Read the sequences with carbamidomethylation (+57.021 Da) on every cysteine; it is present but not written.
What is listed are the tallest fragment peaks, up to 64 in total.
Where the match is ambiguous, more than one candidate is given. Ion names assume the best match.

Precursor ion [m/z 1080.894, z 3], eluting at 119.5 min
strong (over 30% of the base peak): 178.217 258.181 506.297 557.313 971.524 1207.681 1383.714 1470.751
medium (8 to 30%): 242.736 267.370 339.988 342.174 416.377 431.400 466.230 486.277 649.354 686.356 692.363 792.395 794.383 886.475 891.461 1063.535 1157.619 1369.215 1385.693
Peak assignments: none made
Rank 1: no peptide assigned
Measured neutral mass: 3239.660 Da

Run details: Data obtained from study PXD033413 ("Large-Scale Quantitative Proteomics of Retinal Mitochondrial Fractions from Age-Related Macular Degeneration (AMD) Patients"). The sample analysed here came from Homo sapiens. Conditions of this sample: material: retinal pigment epithelium, organelle-enriched fraction; clinical group: early AMD (Minnesota Grading System stage 2). The peptides result from digestion with trypsin. Measurements were performed with Orbitrap Fusion Lumos as the instrument.